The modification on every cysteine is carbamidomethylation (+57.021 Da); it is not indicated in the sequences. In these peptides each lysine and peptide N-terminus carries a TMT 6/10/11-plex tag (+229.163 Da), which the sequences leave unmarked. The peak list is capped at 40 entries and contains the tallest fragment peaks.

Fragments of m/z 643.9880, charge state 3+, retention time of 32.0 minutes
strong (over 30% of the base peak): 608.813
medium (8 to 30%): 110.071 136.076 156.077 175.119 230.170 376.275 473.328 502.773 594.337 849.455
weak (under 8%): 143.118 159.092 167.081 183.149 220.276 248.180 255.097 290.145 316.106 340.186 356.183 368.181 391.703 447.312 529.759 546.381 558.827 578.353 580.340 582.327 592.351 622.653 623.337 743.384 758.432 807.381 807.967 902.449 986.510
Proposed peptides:
1. IDYIDHHAWEM(ox)VR, probability 0.90
Mods: oxidation on M11; Mass error: +0.8 ppm; Matched intensity: 27%; From protein: Uncharacterized protein (DQK91_20120, A0A6P1ZAH5); Neutral mass: 1928.942 Da; Residues the ladder does not order: I1-D5, A8-V12
Peak labels:
y1	175.119
y6	807.381
b5	849.455
b6	986.510
y6-CH4SO	743.384
prec-CH4SO^3+	622.653
immonium H	110.071
immonium Y	136.076
immonium W	159.092
whole tag	230.170

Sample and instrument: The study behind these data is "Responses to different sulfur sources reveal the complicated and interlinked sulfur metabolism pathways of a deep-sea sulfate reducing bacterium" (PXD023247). Biological source: Oceanidesulfovibrio marinus. Recorded for this sample: run type: fraction series; strain: CS1; material: cells. Digestion: trypsin. Mass spectrometer Q Exactive Plus, fragmentation HCD.